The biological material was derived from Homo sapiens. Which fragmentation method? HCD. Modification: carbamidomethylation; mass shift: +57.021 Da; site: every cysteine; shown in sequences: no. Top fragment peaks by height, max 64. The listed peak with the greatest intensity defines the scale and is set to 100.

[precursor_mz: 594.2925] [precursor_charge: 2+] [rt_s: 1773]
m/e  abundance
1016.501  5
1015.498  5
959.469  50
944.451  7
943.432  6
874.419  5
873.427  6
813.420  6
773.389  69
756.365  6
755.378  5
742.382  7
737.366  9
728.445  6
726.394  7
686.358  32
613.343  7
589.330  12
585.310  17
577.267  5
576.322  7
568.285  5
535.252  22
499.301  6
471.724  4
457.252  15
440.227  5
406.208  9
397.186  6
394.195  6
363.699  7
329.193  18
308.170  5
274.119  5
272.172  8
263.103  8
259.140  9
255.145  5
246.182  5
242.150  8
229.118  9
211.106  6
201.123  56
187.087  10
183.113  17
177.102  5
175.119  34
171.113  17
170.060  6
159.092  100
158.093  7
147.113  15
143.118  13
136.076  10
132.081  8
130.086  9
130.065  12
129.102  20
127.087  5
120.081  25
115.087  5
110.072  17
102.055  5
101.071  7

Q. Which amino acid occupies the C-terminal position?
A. Arginine, R.

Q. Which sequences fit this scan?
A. EVWSTQQGPR
Assignment confidence: confident

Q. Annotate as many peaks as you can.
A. 101.071 (imm. Q); 102.055 (a(1)); 158.093 (y(1)-NH3); 159.092 (imm. W); 175.119 (y(1)); 201.123 (a(2)); 211.106 (b(2)-H2O); 229.118 (b(2)); 255.145 (y(2)-NH3); 272.172 (y(2)); 274.119 (internal-WS); 329.193 (y(3)); 397.186 (b(3)-H2O); 440.227 (y(4)-NH3); 457.252 (y(4)); 471.724 (y(8)-NH3(2+)); 568.285 (y(5)-NH3); 585.310 (y(5)); 686.358 (y(6)); 755.378 (y(7)-H2O); 756.365 (y(7)-NH3); 773.389 (y(7)); 959.469 (y(8))

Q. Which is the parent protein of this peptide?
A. Rab3 GTPase-activating protein non-catalytic subunit (RAB3GAP2, Q9H2M9), residues 476 to 485.

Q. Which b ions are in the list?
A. b2.